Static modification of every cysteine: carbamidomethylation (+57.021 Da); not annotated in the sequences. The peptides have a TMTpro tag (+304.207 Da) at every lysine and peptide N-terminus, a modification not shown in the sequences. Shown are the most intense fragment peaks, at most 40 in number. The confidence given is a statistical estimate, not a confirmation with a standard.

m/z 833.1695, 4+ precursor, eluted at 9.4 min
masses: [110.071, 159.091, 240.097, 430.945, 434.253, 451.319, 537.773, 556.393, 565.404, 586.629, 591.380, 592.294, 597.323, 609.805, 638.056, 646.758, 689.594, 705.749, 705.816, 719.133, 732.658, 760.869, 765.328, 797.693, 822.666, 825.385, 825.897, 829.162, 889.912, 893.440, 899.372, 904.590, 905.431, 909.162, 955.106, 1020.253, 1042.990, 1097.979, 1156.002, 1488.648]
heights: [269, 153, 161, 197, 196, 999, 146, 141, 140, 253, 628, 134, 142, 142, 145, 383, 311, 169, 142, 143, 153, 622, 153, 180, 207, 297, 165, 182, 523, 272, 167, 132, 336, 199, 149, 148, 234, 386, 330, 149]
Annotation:
451.319 y1
434.253 b1
597.323 b2
760.869 b9^2
825.385 b10^2
889.912 b11^2
1097.979 b14^2
591.380 y2-17
904.590 y5-17
110.071 immonium H
159.091 immonium W
Match: EYLQTHWEEEECQQDVSLLR[Deamidated]K (prob. 40%); else anything else (prob. 60%)
Neutral mass: 3328.649 Da

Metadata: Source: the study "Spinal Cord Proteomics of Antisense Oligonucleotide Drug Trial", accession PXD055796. Taxon: Homo sapiens. Recorded for this sample: run type: fraction series; material: spinal cord tissue; extract: high-pH reversed-phase peptide fraction; fraction: 58. The proteins underwent trypsin digestion. Instrument and fragmentation method: Orbitrap Astral, HCD.